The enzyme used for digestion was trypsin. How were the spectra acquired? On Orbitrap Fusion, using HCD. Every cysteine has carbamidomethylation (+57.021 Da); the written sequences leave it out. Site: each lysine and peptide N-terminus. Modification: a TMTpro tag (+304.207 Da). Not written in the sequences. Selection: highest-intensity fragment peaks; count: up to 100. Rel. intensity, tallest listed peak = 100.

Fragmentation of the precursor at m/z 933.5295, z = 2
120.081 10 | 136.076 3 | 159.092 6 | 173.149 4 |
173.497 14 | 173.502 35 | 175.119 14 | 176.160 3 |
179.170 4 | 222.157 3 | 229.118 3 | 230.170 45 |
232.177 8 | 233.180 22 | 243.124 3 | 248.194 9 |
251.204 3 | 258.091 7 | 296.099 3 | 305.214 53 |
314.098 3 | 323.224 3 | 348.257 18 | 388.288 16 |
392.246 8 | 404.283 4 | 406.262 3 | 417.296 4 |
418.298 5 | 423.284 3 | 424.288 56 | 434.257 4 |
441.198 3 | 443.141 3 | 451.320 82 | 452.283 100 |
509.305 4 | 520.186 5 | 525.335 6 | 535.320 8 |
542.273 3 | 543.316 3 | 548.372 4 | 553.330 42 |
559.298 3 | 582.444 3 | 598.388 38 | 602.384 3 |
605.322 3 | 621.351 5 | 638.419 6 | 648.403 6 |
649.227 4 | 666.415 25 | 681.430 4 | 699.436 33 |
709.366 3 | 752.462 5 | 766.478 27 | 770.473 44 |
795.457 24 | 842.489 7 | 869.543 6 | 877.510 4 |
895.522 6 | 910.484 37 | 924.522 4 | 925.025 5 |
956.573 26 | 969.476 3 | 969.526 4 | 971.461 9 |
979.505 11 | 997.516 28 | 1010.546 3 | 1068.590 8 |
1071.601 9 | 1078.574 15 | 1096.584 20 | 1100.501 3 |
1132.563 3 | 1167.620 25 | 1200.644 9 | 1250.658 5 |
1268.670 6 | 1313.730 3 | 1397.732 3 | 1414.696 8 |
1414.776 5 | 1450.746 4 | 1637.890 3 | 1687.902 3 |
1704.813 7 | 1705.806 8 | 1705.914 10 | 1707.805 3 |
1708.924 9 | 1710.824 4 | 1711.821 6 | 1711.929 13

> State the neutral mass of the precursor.
Multiplying (m/z − 1.00728) by 2 gives a neutral mass of 1865.044 Da.

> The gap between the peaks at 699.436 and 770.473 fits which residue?
Difference 71.037, in line with alanine (A) (residue mass 71.037).

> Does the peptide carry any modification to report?
Negative.

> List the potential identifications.
FTIEDSVATFK (very high, 99%)

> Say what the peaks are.
ion	m/z
b1	452.283
y1	451.320
a1	424.288
tag ion	305.214
y4	770.473
b2	553.330
y2	598.388
b5	910.484
y3	699.436
b6	997.516
y6	956.573
b3	666.415
b8	1167.620
b4	795.457
b7	1096.584
b7-H2O	1078.574
b6-H2O	979.505
imm. F	120.081
y8	1200.644
y7	1071.601
a7	1068.590
b2-H2O	535.320
b3-H2O	648.403
a3	638.419
a2	525.335
y5	869.543
b9	1268.670
b9-H2O	1250.658
y10	1414.776
prec-H2O 2+ M+1	925.025
y4-H2O	752.462
y3-H2O	681.430
a6	969.526
prec-H2O 2+	924.522
b10-H2O	1397.732
y9	1313.730

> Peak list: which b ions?
b1, b2, b3, b4, b5, b6, b7, b8 and b9.

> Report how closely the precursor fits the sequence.
The theoretical value, m/z 933.5289, yields a relative error of +0.7 ppm.